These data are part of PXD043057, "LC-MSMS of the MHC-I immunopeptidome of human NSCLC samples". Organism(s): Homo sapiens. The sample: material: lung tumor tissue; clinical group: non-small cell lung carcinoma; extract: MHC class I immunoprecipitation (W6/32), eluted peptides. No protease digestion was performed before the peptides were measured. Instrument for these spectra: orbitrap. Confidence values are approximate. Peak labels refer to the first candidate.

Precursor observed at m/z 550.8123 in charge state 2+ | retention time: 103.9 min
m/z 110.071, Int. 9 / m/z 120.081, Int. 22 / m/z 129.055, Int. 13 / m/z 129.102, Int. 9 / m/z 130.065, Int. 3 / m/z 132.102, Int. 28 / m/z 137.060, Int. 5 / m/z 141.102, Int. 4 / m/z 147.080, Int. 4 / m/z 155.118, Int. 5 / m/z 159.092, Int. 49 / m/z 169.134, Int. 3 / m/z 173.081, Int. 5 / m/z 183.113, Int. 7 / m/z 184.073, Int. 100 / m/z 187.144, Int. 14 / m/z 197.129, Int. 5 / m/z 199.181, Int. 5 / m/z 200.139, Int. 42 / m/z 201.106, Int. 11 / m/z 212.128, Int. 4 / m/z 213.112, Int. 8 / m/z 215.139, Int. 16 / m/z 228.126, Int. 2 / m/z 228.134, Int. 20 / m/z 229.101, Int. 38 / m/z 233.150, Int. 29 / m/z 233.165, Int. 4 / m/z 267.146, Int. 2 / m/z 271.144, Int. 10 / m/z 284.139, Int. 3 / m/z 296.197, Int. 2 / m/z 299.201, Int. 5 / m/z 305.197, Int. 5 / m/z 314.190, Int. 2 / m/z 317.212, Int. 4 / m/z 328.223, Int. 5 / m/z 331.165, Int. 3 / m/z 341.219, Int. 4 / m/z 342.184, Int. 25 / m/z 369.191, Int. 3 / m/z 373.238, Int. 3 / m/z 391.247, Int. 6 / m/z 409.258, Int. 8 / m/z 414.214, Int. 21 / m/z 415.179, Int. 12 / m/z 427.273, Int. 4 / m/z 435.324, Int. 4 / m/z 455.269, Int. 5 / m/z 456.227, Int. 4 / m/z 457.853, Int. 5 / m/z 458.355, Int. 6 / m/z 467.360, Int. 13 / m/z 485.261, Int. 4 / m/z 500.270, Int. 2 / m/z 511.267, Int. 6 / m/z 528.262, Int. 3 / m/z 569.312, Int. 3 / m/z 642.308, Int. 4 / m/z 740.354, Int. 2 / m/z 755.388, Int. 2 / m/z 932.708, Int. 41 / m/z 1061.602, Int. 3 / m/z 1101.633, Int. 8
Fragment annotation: 132.102 y(1); 159.092 immonium W; 200.139 a(2); 215.139 y(2)-H2O; 228.134 b(2); 233.150 y(2); 328.223 y(3)-H2O; 342.184 internal-PMI; 414.214 b(3); 415.179 internal-WPM; 455.269 internal-PMIL; 511.267 b(4); 528.262 internal-LWPM; 642.308 b(5); 755.388 b(6)
First choice: NLWPMILTL (prob. 99%)
Formula: C53H85N11O12S | Precursor error: +0.1 ppm | Matched intensity: 38% | Source protein: Integrin alpha-3 (ITGA3, P26006) | Protein positions: 746-754 | Protein's organism: Homo sapiens | Order taken from the database: N1-L2